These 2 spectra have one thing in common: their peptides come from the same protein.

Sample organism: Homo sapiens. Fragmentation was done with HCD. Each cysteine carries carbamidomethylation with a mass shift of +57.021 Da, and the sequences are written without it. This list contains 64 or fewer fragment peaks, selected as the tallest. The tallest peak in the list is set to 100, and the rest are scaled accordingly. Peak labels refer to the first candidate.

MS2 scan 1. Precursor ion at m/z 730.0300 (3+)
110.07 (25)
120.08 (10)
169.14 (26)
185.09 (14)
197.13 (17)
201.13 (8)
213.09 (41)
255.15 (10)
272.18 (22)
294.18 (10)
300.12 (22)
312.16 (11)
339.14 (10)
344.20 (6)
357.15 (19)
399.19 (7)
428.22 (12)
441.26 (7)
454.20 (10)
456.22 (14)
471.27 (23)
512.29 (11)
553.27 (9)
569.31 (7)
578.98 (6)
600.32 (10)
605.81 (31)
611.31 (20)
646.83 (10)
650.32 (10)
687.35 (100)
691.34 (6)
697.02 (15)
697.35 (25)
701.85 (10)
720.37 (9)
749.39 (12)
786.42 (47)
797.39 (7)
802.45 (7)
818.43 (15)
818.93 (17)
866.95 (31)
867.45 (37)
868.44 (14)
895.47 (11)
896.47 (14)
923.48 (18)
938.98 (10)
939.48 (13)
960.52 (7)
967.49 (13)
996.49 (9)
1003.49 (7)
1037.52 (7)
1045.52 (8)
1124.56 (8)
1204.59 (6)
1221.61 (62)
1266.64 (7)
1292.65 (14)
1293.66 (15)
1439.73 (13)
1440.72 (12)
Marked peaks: 110.07 [immonium H], 120.08 [immonium F], 169.14 [a2], 185.09 [int PS], 197.13 [b2], 213.09 [int PD], 255.15 [y2-NH3], 272.18 [y2], 294.18 [int PPV], 300.12 [int PDS], 312.16 [b3], 344.20 [int PVF], 357.15 [int PDSG], 399.19 [b4], 428.22 [a5], 441.26 [int PPVF], 454.20 [int PDSGP], 456.22 [b5], 471.27 [y4], 512.29 [int PPVFA], 553.27 [b6], 600.32 [y5], 611.31 [y11++], 646.83 [y12++], 650.32 [b7], 687.35 [y6], 697.02 [y20+++], 697.35 [y20+++ isotope], 701.85 [b14++], 720.37 [y13++], 749.39 [b8], 786.42 [y7], 818.43 [y15++], 818.93 [y15++ isotope], 866.95 [y16++], 867.45 [y16++ isotope], 895.47 [y17++], 896.47 [b9], 923.48 [y8], 938.98 [y18++], 939.48 [y18++ isotope], 967.49 [b10], 996.49 [y19++], 1037.52 [y9], 1124.56 [y10], 1204.59 [y11-NH3], 1221.61 [y11], 1292.65 [y12], 1293.66 [y12 isotope], 1439.73 [y13]
Candidate: VPDSGPPVFAPSNHVSEAQPR [good]

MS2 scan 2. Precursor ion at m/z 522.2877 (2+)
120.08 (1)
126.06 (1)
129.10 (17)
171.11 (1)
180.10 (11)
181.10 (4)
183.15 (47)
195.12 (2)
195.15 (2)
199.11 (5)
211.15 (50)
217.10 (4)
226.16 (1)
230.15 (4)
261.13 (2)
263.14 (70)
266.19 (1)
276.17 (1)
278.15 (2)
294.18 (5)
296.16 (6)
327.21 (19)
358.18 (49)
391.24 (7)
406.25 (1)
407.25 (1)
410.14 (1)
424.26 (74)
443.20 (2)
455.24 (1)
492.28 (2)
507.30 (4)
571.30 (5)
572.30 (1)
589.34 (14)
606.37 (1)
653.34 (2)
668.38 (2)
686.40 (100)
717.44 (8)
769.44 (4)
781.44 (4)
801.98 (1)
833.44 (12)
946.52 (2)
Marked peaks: 120.08 [immonium F], 171.11 [int PT-CO], 181.10 [int PT-H2O], 183.15 [a2], 195.12 [int PP], 199.11 [int PT], 211.15 [b2], 226.16 [int KP], 230.15 [int TK], 261.13 [int LM(ox)], 263.14 [y2], 278.15 [int PPT-H2O], 294.18 [b3-CH4SO], 296.16 [int PPT], 327.21 [int PTK], 358.18 [b3], 391.24 [y3], 424.26 [int PPTK], 443.20 [int M(ox)PPT], 455.24 [b4], 492.28 [y4], 589.34 [y5], 653.34 [b6], 686.40 [y6], 717.44 [b7-CH4SO], 769.44 [y7-CH4SO], 781.44 [b7], 833.44 [y7], 946.52 [y8]
Candidate: PLM(ox)PPTKPF [firm]

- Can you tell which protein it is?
  Pleckstrin homology domain-containing family O member 2 (PLEKHO2, Q8TD55).

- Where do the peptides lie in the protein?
  VPDSGPPVFAPSNHVSEAQPR (177-197), PLMPPTKPF (202-210).

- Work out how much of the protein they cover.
  Residue count: 30 covered of 490 total (6%).